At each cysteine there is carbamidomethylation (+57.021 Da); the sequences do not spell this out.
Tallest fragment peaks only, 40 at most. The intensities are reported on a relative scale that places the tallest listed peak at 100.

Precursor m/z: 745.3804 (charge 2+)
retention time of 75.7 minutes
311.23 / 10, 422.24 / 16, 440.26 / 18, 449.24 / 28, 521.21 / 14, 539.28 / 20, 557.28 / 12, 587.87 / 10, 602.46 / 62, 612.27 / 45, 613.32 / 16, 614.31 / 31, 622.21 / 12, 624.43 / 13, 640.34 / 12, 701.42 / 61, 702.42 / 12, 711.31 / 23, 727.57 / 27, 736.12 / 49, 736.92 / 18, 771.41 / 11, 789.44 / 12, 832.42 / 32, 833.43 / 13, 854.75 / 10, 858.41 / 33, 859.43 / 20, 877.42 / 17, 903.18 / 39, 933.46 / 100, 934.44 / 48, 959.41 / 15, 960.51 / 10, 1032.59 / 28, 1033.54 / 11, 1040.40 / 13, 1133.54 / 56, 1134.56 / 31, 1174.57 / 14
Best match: EAGVTVTMSPAEIGK
Confidence: fairly confident
Mods: none | Chemical formula: C63H108N16O23S | Calculated mass: 1488.7494 Da | Precursor mass error: -2.1 ppm | Intensity explained: 60% | Observed mass: 1488.746 Da
Ions assigned:
y9: 933.46
y7: 701.42
y11: 1133.54
p-H2O(2+): 736.12
y9 13C: 934.44
b9-H2O: 858.41
y8: 832.42
y6: 614.31
y11 13C: 1134.56
y10: 1032.59
b9-H2O 13C: 859.43
b6-H2O: 539.28
b5-H2O: 440.26
y8 13C: 833.43
b6: 557.28
y7 13C: 702.42
b7-H2O: 640.34
b8: 789.44
b8-H2O: 771.41
y10 13C: 1033.54

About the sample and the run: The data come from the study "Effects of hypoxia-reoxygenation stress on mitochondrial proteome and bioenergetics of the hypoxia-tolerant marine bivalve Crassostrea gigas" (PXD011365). Taxon: Magallana gigas. Sample conditions: material: gill mitochondria; extract: phosphoprotein-enriched mitochondrial proteins. Cleavage enzyme: trypsin. Which fragmentation method? CID. Fragments were measured at unit resolution, so match them within 0.5 m/z.